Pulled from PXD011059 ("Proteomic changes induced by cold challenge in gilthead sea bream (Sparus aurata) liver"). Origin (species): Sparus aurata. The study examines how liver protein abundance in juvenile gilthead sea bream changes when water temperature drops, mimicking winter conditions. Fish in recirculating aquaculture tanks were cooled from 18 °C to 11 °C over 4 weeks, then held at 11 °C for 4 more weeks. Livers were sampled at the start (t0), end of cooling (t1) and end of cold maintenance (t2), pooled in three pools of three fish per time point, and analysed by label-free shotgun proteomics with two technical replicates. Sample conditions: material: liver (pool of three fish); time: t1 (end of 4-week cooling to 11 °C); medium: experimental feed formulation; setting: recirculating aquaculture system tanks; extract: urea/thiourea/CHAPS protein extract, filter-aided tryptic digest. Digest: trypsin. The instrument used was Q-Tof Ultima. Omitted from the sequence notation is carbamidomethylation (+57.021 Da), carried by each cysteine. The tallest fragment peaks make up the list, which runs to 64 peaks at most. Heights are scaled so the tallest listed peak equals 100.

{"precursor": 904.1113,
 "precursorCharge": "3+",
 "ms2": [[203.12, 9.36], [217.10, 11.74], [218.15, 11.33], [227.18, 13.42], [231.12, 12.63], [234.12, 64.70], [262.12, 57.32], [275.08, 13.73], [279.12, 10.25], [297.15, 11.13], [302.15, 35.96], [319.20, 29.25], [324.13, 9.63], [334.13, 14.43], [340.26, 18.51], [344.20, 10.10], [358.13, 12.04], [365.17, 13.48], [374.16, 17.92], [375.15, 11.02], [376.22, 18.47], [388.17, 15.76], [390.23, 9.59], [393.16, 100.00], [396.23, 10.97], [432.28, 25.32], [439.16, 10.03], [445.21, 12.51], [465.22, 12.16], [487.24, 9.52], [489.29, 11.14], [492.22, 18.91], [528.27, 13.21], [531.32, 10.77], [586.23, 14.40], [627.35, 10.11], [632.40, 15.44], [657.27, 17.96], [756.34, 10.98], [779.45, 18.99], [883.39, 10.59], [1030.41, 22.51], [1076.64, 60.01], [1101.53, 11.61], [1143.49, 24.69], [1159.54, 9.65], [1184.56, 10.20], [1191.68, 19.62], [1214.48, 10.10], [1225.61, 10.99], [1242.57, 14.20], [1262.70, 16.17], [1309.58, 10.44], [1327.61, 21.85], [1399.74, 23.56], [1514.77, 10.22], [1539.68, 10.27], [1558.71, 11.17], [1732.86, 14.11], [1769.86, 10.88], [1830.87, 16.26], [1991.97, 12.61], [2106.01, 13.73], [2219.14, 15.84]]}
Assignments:
203.12: MV-CO internal
218.15: y2
231.12: MV internal
234.12: a2
262.12: b2
319.20: y3
344.20: MVI internal
365.17: a3
375.15: b3-H2O
390.23: y7^2+
393.16: b3
432.28: y4
492.22: b4
632.40: y6
779.45: y7
1076.64: y10
1101.53: y20-NH3^2+
1191.68: y11
1262.70: y12
1399.74: y13
1514.77: y14
1732.86: y16
1991.97: y18
2106.01: y19
2219.14: y20
First choice: NFMVINCVAFDHADPSIFTVLTAK
Match probability: 99%
Error: -6.4 ppm; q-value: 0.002; Protein match: Homogentisate 1,2-dioxygenase (HGD, A0A671WHY1); Protein positions: 276-299; Protein's organism: Sparus aurata; Measured neutral mass: 2709.312 Da